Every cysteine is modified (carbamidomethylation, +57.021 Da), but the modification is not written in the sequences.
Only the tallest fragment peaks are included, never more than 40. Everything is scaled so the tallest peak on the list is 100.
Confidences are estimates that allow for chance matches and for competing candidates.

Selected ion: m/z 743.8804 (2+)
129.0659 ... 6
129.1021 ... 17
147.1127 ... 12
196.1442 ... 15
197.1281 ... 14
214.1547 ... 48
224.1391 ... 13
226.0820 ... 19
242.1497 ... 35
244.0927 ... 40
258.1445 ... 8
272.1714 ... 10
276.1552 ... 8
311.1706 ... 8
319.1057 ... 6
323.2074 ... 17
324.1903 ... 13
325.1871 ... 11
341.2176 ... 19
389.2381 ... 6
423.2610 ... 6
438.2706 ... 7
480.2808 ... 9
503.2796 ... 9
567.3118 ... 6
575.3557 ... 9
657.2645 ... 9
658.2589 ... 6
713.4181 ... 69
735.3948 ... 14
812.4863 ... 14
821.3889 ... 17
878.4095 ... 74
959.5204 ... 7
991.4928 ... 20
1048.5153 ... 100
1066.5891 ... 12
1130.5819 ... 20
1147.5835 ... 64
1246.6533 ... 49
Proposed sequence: ENIGNM[+15.9949]VPLNIEK, probability 0.99
Precursor mass error: -2.3 ppm; Matched intensity: 35%; Cleavages seen: 9 of 12; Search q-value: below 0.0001; Source protein: ABC-type Fe3+-hydroxamate transport system, periplasmic component (Ferpe_0795, H9UBL8); Residues the ladder does not order: E1-N2, G4-N5, P8-L9
Peak identities: 129.1021 y1-H2O | 147.1127 y1 | 226.0820 b2-H2O | 244.0927 b2 | 258.1445 y2-H2O | 276.1552 y2 | 319.1057 internal GNM[+15.9949] | 325.1871 internal PLN | 341.2176 internal LNI | 389.2381 y3 | 438.2706 internal PLNI | 503.2796 y4 | 567.3118 internal PLNIE | 657.2645 b6-H2O | 713.4181 y6 | 812.4863 y7 | 959.5204 y8 | 1066.5891 y10-CH4SO | 1130.5819 y10

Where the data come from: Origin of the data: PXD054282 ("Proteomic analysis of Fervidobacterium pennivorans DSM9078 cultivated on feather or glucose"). organism=Fervidobacterium pennivorans DSM 9078. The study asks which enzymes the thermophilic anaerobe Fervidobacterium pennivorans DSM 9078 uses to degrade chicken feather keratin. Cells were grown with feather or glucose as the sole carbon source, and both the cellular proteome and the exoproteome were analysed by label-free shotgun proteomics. Sample conditions: strain: DSM 9078; genome: CP003260. Digestion was done with trypsin. Instrument: Orbitrap Exploris 480.